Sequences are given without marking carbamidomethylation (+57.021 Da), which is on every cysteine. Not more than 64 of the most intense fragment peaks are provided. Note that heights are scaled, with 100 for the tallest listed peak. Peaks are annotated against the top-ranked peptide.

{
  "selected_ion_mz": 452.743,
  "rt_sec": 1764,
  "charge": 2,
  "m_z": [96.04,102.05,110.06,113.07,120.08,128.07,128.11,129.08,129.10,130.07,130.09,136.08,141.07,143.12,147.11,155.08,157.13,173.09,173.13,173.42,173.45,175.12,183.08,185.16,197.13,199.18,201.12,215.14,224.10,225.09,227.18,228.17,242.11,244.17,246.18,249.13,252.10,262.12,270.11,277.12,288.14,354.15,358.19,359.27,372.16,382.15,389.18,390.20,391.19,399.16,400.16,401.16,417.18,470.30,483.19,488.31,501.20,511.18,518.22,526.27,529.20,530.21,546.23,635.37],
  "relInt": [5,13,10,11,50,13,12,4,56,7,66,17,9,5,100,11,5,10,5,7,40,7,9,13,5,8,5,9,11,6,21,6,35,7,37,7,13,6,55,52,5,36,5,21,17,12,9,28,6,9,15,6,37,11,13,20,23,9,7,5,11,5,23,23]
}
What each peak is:
| m/z | ion |
|---|---|
| 147.11 | y1 +K |
| 246.18 | y2 +V |
| 359.27 | y3 +L |
| 488.31 | y4 +E |
| 635.37 | y5 +F |
| 270.11 | b2 +[Delta:H(2)C(2)]-EN |
| 417.18 | b3 +F |
| 546.23 | b4 +E |
| 129.10 | y1-H2O |
| 130.09 | y1-NH3 |
| 228.17 | y2-H2O |
| 470.30 | y4-H2O |
| 252.10 | b2-H2O |
| 399.16 | b3-H2O |
| 529.20 | b4-NH3 |
| 128.07 | a1 |
| 242.11 | a2 |
| 518.22 | a4 |
| 262.12 | internal NF |
| 277.12 | internal FE |
| 390.20 | internal FEL |
| 102.05 | Imm-E |
| 120.08 | Imm-F |
Match: [Delta:H(2)C(2)]-ENFELVK (0.90)
Matched intensity: 62%
Bond coverage: 5 of 6

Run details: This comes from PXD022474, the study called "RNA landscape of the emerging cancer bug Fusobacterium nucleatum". Sampled organism(s): Fusobacterium nucleatum subsp. nucleatum ATCC 23726. The sample was digested using trypsin. Peptides were fragmented with HCD and the spectra were recorded on Orbitrap Fusion.